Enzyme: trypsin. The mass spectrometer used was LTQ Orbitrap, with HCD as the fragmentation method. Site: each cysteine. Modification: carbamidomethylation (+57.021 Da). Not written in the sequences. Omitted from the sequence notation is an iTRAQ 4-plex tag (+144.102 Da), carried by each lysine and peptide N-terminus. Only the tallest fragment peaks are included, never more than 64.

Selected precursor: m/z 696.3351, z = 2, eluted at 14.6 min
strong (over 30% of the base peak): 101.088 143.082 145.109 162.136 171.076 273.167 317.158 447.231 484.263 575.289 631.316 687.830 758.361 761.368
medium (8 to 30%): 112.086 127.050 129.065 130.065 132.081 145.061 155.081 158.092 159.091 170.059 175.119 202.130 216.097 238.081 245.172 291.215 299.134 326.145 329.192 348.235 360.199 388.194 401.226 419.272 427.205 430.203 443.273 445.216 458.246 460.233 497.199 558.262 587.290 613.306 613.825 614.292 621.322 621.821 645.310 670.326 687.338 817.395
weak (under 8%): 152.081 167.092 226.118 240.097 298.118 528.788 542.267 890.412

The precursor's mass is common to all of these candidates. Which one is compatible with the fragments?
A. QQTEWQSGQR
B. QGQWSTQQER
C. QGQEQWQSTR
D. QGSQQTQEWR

(A)

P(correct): 90%
Fragment matches:
112.086,immonium R-NH3
127.050,internal SG-H2O
145.061,internal SG
145.109,tag ion
158.092,y1-NH3+
159.091,immonium W
175.119,y1+
216.097,internal QS
245.172,a1+
273.167,b1+
360.199,y3+
401.226,b2+
430.203,y4-NH3+
447.231,y4+
484.263,b3-H2O+
558.262,y5-NH3+
575.289,y5+
613.306,b4-H2O+
614.292,b4-NH3+
631.316,b4+
687.338,precursor-H2O++
687.830,precursor-NH3++
761.368,y6+
817.395,b5+
890.412,y7+